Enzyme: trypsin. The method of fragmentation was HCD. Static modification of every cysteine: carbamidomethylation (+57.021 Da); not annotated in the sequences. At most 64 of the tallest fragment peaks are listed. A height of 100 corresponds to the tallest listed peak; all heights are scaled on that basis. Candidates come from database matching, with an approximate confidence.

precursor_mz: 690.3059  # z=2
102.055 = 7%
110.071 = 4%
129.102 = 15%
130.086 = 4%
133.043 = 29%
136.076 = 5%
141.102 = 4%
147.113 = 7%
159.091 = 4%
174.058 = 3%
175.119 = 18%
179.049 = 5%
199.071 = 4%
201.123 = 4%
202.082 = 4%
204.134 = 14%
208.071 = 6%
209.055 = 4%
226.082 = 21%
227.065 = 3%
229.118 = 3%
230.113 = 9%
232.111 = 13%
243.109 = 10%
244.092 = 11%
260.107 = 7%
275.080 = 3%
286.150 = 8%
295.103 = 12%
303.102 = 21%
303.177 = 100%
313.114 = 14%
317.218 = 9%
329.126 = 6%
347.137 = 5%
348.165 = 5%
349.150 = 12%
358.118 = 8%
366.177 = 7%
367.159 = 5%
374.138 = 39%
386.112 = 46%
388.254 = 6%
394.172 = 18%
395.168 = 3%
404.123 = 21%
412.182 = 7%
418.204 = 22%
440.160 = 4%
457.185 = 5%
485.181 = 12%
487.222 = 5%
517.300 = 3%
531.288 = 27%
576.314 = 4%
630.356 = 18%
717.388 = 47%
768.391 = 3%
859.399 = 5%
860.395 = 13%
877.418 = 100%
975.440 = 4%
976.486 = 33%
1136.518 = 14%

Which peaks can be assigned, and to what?
175.119 is y1 +R | 303.177 is y2 +Q | 418.204 is y3 +D | 531.288 is y4 +I | 630.356 is y5 +V | 717.388 is y6 +S | 877.418 is y7 +C | 976.486 is y8 +V | 1136.518 is y9 +C | 244.092 is b2 +EN | 404.123 is b3 +C | 286.150 is y2-NH3 | 860.395 is y7-NH3 | 226.082 is b2-H2O | 227.065 is b2-NH3 | 386.112 is b3-H2O | 485.181 is b4-H2O | 102.055 is a1 | 201.123 is internal ID-CO | 229.118 is internal ID | 232.111 is internal CV-CO | 260.107 is internal CV | 275.080 is internal NC | 329.126 is internal VCS-H2O | 347.137 is internal VCS | 133.043 is Imm-C(cam)

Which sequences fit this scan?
{"ENCVCSVIDQR": "99%"}

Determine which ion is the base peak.
The ion at m/z 303.177 is y2, corresponding to the last 2 residues (QR), charge 1+.